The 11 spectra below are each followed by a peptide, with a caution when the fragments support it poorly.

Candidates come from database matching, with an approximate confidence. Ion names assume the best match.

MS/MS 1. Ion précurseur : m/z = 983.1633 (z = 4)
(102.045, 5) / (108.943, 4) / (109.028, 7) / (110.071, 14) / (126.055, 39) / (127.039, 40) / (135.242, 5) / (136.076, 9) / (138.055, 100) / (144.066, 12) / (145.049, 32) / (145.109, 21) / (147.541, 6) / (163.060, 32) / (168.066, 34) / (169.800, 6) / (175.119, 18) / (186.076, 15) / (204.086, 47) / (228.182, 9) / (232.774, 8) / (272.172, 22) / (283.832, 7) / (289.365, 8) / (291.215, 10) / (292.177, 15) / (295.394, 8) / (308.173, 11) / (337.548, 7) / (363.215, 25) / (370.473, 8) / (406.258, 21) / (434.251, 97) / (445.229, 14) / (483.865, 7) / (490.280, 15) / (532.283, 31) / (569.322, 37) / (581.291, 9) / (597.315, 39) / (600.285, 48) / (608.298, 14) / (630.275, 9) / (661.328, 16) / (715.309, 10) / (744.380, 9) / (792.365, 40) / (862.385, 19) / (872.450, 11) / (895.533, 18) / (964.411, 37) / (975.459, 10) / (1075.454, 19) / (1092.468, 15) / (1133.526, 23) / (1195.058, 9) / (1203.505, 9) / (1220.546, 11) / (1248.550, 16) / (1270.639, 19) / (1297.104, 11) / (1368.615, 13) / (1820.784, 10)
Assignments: -
Best match: no confident match

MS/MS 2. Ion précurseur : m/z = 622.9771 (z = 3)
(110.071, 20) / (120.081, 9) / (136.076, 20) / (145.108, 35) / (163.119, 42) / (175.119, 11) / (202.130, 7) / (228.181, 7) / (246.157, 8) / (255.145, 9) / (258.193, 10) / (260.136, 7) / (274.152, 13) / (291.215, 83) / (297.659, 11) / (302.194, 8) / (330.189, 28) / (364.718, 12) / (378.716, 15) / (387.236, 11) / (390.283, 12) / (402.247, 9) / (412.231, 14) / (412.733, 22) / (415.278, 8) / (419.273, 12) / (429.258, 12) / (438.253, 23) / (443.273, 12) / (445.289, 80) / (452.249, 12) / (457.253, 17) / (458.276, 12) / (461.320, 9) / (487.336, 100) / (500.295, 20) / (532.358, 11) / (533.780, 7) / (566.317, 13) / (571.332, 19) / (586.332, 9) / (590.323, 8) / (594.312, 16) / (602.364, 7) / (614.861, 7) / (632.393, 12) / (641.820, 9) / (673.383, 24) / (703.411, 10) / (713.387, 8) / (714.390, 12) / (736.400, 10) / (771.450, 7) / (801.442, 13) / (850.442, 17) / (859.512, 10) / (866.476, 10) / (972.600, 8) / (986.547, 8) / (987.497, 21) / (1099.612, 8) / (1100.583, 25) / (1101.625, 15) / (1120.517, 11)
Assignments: -
Best match: no reliable match

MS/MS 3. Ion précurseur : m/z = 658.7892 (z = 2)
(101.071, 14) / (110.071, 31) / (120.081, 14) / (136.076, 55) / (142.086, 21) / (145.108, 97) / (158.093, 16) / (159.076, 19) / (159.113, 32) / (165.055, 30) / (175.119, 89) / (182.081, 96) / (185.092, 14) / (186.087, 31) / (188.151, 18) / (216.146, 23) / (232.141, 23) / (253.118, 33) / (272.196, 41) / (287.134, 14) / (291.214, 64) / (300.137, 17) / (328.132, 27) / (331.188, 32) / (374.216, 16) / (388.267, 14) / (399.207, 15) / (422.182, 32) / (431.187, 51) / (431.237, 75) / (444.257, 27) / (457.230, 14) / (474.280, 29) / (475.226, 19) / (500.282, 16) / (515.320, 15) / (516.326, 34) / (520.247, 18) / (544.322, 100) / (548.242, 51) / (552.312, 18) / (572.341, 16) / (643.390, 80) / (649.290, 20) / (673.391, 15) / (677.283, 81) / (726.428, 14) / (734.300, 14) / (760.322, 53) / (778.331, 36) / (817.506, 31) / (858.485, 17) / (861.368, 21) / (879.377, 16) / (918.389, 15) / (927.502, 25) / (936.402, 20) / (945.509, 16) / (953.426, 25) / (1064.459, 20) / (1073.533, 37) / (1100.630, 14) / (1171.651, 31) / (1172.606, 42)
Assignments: -
Best match: no reliable match

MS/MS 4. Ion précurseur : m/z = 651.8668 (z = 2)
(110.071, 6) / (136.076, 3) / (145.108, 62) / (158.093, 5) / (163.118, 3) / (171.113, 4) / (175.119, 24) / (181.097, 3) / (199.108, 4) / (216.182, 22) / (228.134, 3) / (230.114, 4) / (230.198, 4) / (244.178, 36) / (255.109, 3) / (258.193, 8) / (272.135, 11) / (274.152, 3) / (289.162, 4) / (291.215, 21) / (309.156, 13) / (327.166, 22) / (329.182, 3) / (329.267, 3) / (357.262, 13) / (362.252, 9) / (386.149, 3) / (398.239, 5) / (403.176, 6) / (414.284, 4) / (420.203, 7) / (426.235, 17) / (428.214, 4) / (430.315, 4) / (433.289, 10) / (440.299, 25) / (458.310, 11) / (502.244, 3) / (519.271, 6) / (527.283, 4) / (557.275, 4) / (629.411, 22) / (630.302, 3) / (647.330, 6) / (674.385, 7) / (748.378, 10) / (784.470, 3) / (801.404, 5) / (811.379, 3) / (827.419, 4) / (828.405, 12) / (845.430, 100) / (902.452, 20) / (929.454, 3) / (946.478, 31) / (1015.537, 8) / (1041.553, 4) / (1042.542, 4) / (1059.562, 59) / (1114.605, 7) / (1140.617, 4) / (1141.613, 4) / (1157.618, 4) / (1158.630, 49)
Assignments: -
Best match: no confident match

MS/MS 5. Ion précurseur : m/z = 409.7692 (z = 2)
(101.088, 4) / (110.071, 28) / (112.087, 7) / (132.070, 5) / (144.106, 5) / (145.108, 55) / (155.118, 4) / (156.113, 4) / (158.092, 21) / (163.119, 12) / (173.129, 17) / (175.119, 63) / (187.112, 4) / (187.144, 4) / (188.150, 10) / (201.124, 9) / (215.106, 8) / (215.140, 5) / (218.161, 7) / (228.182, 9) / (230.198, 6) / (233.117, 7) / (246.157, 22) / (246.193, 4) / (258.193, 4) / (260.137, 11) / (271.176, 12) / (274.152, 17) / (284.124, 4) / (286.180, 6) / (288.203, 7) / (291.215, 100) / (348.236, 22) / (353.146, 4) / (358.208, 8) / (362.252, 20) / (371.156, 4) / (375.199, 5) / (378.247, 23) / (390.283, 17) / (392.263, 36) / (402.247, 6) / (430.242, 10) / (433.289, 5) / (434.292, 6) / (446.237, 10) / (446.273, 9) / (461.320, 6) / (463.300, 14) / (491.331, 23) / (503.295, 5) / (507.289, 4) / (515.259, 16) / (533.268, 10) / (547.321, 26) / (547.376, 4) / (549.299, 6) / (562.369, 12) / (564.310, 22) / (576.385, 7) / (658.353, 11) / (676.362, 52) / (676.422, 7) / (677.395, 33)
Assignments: -
Best match: no confident match

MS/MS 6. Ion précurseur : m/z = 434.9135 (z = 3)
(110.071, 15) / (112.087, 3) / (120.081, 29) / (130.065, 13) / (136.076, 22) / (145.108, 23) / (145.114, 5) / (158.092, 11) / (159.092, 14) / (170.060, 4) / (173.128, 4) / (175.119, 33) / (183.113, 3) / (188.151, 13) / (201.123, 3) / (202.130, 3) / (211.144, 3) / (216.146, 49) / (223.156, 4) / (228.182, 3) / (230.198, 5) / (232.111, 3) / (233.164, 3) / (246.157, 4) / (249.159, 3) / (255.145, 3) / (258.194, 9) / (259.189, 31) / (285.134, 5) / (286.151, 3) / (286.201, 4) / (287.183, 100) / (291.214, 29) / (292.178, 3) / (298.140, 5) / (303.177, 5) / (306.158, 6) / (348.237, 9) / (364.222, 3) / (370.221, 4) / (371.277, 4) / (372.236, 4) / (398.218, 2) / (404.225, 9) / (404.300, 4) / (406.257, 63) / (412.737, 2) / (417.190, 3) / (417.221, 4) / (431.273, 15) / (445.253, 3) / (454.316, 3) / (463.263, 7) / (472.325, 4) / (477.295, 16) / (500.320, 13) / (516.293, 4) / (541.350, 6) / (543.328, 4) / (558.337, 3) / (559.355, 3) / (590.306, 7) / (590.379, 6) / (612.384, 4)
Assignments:
  175.119 y1
  303.177 y2
  404.225 y3
  590.306 y4
  258.194 b1
  371.277 b2
  500.320 b3
  158.092 y1-NH3
  286.151 y2-NH3
  230.198 a1
  472.325 a3
  112.087 imm. R-NH3
  159.092 imm. W
  145.108 cleaved tag
Best match: [iTRAQ4plex]-LLEVNWTQR (very likely)

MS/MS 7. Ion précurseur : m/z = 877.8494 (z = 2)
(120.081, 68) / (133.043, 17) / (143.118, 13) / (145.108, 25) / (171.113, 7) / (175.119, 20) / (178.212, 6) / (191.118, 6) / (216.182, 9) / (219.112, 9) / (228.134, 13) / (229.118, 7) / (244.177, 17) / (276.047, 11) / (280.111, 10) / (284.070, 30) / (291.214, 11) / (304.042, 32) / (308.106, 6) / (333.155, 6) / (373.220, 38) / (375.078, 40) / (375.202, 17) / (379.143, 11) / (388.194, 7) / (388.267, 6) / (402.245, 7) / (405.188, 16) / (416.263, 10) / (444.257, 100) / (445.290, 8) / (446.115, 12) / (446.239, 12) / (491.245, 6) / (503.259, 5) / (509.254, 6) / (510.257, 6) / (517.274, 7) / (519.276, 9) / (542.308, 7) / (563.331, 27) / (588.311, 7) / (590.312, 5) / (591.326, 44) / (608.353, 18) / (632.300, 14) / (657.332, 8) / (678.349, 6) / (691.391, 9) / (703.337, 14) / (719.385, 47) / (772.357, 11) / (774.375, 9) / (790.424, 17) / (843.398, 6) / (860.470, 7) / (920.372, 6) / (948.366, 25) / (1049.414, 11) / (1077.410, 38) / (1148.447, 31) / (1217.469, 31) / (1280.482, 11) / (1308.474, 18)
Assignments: -
Best match: unknown

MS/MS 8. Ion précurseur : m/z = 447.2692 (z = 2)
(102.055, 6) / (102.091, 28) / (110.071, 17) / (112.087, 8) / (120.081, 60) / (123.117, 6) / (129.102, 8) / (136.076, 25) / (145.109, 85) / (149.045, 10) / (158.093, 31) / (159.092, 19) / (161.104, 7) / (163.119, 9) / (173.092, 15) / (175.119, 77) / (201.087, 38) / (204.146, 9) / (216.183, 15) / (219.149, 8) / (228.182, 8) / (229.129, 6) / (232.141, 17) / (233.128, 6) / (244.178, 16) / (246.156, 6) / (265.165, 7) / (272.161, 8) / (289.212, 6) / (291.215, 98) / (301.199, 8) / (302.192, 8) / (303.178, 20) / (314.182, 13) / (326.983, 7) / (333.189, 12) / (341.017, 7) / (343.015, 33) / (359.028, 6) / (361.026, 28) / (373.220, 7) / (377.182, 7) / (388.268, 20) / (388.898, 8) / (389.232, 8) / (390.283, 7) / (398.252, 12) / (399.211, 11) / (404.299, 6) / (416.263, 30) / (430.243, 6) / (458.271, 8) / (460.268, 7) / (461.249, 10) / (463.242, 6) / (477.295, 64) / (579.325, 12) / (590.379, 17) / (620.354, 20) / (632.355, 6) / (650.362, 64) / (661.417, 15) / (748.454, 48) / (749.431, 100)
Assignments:
  175.119 y1
  579.325 y5
  650.362 y6
  244.178 b1
  416.263 b3
  620.354 b5
  158.093 y1-NH3
  314.182 y3-NH3
  460.268 y4-H2O
  461.249 y4-NH3
  632.355 y6-H2O
  398.252 b3-H2O
  216.183 a1
  388.268 a3
  377.182 internal ATFG
  112.087 imm. R-NH3
  120.081 imm. F
  145.109 cleaved tag
Best match: [iTRAQ4plex]-VATFGVR (likely)

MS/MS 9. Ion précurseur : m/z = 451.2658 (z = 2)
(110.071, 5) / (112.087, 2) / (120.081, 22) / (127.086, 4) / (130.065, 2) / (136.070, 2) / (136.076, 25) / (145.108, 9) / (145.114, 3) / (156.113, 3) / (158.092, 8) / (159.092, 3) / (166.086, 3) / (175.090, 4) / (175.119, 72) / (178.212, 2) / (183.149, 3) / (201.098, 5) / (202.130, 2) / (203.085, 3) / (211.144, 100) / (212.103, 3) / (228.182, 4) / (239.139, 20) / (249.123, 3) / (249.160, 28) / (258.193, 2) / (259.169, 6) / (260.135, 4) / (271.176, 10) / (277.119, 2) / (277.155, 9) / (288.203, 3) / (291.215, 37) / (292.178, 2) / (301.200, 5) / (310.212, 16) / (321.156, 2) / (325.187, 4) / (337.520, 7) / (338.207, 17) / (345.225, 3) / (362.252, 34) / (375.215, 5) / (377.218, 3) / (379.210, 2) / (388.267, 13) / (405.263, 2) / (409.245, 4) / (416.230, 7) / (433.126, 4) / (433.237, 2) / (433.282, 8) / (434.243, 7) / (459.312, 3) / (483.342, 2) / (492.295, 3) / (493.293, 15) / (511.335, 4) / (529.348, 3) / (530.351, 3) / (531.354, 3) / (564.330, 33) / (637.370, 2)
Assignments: -
Best match: no reliable match

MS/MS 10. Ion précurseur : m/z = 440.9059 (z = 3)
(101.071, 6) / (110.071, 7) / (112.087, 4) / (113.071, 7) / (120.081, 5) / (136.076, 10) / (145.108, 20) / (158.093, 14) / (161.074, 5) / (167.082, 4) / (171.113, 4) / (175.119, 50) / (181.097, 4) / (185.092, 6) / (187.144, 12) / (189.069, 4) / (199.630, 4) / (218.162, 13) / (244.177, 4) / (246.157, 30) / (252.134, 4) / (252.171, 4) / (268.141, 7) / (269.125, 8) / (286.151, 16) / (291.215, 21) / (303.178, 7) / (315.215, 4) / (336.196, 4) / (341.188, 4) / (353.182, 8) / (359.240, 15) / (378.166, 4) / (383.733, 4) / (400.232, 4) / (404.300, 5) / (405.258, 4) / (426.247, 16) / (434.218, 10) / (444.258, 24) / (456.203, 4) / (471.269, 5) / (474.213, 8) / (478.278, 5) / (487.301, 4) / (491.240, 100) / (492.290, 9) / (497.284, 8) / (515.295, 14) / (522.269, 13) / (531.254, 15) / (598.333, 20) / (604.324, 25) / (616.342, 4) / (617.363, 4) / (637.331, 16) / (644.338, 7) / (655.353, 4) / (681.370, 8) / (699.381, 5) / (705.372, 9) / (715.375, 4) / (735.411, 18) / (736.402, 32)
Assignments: -
Best match: no confident match

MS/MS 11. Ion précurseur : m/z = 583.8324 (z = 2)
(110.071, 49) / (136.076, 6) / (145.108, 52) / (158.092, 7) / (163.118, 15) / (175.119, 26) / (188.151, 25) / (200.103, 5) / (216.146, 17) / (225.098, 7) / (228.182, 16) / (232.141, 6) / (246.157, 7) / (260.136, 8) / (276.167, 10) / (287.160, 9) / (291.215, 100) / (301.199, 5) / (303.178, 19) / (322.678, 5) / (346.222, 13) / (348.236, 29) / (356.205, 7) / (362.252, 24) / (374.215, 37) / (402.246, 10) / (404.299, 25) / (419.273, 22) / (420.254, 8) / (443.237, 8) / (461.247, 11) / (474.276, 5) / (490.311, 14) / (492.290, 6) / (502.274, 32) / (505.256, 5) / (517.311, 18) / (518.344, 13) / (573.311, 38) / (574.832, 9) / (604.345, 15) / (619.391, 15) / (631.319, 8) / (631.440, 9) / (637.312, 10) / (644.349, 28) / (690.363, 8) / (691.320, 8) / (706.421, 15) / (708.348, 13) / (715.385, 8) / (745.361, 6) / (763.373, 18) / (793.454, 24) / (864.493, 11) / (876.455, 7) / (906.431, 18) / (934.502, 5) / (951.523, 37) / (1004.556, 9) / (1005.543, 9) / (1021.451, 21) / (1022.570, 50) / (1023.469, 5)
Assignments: -
Best match: no peptide assigned

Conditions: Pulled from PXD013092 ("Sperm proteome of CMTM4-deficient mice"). The sample was sourced from Mus musculus. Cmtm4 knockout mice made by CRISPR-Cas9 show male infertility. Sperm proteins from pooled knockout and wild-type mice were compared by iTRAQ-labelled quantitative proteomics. Recorded for this sample: material: sperm; itraq mix: Cmtm4 knockout and wild type. The protein sample was treated with trypsin for digestion. What were the spectra measured on? Q Exactive.